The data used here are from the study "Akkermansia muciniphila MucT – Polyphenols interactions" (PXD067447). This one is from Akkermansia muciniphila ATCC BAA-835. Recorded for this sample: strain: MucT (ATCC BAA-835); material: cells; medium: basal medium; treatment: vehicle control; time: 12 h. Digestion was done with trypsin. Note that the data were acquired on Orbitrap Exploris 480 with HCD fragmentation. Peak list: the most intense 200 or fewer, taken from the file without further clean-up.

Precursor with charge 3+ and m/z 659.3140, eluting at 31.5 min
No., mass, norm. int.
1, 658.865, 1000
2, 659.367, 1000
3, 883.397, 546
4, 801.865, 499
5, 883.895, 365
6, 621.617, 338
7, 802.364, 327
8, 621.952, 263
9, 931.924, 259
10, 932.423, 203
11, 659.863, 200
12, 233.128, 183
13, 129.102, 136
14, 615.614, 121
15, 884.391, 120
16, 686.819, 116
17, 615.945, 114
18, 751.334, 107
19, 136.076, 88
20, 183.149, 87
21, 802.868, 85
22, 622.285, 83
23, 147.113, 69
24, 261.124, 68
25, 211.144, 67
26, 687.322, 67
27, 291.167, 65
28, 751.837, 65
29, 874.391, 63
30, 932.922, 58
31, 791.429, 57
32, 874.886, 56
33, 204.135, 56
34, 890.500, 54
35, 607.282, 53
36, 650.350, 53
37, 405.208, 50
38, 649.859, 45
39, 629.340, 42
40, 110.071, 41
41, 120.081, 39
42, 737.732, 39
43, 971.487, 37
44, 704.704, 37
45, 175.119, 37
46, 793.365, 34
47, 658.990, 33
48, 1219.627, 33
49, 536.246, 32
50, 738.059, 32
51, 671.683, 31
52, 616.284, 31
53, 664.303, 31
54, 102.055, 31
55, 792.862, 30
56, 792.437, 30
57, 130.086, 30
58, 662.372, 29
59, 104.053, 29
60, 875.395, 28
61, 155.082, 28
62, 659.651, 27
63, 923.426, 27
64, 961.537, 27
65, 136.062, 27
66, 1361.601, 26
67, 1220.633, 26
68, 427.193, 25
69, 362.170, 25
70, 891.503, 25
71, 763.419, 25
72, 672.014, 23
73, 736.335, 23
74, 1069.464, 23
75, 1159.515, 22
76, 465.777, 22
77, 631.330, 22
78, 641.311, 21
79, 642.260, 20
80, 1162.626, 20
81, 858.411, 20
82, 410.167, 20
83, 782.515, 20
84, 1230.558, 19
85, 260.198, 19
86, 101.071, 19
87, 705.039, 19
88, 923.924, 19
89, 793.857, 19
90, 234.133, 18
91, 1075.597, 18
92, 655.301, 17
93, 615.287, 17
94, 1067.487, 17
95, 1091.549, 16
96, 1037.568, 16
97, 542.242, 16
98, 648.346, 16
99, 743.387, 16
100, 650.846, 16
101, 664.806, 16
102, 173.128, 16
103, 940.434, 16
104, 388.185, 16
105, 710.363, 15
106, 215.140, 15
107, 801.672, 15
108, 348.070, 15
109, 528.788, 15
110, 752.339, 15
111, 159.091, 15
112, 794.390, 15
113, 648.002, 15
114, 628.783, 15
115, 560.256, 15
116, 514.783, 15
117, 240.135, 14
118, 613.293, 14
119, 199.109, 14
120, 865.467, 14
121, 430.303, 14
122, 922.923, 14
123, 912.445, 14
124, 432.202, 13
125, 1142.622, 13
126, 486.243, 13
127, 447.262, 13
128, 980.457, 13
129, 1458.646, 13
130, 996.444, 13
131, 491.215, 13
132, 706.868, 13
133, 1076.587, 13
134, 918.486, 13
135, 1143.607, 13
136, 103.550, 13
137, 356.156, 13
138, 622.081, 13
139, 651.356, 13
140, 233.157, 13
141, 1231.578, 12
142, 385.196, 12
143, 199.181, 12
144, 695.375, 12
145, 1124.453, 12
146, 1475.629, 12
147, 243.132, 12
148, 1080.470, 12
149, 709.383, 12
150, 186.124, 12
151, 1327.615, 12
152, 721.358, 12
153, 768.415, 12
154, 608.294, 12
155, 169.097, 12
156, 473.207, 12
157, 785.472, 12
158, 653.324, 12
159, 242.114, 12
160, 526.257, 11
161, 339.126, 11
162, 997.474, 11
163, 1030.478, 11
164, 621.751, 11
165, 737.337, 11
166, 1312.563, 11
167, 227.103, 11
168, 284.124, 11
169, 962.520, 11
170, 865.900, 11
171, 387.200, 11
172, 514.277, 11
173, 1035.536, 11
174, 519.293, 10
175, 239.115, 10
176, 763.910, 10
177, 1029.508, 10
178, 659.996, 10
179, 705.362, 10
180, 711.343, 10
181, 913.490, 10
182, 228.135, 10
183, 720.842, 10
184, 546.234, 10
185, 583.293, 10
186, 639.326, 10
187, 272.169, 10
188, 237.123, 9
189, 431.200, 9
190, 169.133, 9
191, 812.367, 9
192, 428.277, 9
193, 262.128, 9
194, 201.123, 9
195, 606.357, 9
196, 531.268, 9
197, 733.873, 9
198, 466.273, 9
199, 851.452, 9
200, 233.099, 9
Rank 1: LPYTEFREGFEAMNSGK
P(correct): 99%
Mass error: +2.8 ppm
Cleavages seen: 15 of 16
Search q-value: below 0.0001
Protein match: L-threonine 3-dehydrogenase (tdh, B2UMC7)
Position in protein: 319-335
Organism: Akkermansia muciniphila
Residues whose order the peaks leave open: E8-G9
Labelled peaks:
102.055,E immonium
104.053,M immonium
120.081,F immonium
129.102,y1-H2O
130.086,y1-NH3
136.076,Y immonium
147.113,y1
183.149,a2
186.124,y2-H2O
204.135,y2
211.144,b2
233.128,PY-CO internal
234.133,PY-CO internal isotope
261.124,PY internal
262.128,PY internal isotope
291.167,y3
362.170,PYT internal
387.200,y4-H2O
388.185,y4-NH3
405.208,y4
491.215,PYTE internal
536.246,y5
607.282,y6
613.293,y11++
621.617,y16+++
621.952,y16+++ isotope
622.285,y16+++ 2nd isotope
686.819,y12++
687.322,y12++ isotope
720.842,b12++
736.335,y7
737.337,y7 isotope
751.334,y13++
751.837,y13++ isotope
752.339,y13++ 2nd isotope
792.862,y14-H2O++
793.365,y14-H2O++ isotope
801.865,y14++
802.364,y14++ isotope
802.868,y14++ 2nd isotope
874.391,y15-H2O++
874.886,y15-H2O++ isotope
875.395,y15-H2O++ 2nd isotope
883.397,y8
922.923,y16-H2O++
923.426,y16-H2O++ isotope
923.924,y16-H2O++ 2nd isotope
931.924,y16++
932.423,y16++ isotope
932.922,y16++ 2nd isotope
1069.464,y10